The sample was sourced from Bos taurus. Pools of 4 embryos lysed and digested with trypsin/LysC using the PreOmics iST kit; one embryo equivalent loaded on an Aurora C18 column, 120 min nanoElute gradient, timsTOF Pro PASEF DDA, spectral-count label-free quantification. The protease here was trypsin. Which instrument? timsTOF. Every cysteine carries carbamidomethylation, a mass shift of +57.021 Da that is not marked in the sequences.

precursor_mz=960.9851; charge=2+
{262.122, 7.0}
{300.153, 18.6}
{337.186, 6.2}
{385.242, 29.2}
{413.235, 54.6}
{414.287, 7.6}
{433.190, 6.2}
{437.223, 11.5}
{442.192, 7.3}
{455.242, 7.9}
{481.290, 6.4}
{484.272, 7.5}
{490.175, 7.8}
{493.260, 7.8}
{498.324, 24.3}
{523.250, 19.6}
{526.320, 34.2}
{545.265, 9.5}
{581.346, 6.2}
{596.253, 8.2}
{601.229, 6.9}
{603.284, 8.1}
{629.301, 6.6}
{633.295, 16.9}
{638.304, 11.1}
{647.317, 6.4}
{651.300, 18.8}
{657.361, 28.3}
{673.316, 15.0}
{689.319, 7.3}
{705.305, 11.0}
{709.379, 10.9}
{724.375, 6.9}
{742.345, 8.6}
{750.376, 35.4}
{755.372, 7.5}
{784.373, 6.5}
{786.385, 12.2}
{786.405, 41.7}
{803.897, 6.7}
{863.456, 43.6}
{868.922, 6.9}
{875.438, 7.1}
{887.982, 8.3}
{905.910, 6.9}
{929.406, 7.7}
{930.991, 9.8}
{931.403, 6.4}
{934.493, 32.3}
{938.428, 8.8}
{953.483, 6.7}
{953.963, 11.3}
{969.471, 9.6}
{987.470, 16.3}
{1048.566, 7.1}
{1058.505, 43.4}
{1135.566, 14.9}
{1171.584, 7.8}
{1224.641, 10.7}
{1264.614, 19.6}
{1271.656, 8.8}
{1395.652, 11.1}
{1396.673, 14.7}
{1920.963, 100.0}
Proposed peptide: ALDLLMESNAIVQSM[+15.9949]AAK
Confidence in the match: 0.99
Mods: oxidation on M15
Monoisotopic mass: 1919.9696 Da
Precursor error: -7.3 ppm
Backbone bonds with an ion: 11 of 17
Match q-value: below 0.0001
Organism: Bos taurus
Neutral mass: 1919.956 Da
Residues the ladder does not order: A1-L2, S8-N9, S14-K18
Peaks accounted for:
y5	523.250
y6	651.300
y7	750.376
y8	863.456
y9	934.493
y11	1135.566
y12	1264.614
y13	1395.652
y16^2	868.922
b3	300.153
b4	413.235
b5	526.320
b6	657.361
b7	786.405
b9	987.470
b10	1058.505
b11	1171.584
y6-H2O	633.295
y13-H2O^2	689.319
b9-H2O	969.471
a4	385.242
a5	498.324
prec	1920.963